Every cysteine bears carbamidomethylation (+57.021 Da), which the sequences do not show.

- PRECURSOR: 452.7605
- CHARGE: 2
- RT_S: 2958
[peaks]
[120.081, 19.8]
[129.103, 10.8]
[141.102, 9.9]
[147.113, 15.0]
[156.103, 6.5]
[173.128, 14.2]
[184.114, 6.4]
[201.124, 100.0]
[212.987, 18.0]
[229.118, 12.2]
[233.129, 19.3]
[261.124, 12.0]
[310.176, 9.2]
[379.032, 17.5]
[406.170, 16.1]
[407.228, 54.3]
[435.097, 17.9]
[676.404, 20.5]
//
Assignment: DIGLVPYK [good, 95%]
Mods: none
Calculated mass: 903.5066 Da
Mass error: -0.1 ppm
Matched intensity: 67%
Cleavages seen: 4 of 7
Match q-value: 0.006
Source protein: Chaperone protein DnaK (dnaK, S7WIJ8)
Organism: Acinetobacter junii
Precursor neutral mass: 903.506 Da
Assignments: y1-H2O (129.103), y1 (147.113), a2 (201.124), b2 (229.118), internal-PY-CO (233.129), internal-PY (261.124), y2 (310.176), y3 (407.228), y6 (676.404)

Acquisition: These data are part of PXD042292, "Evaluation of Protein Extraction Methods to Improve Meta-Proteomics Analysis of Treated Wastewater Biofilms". Protease: trypsin. Measured on Q Exactive HF.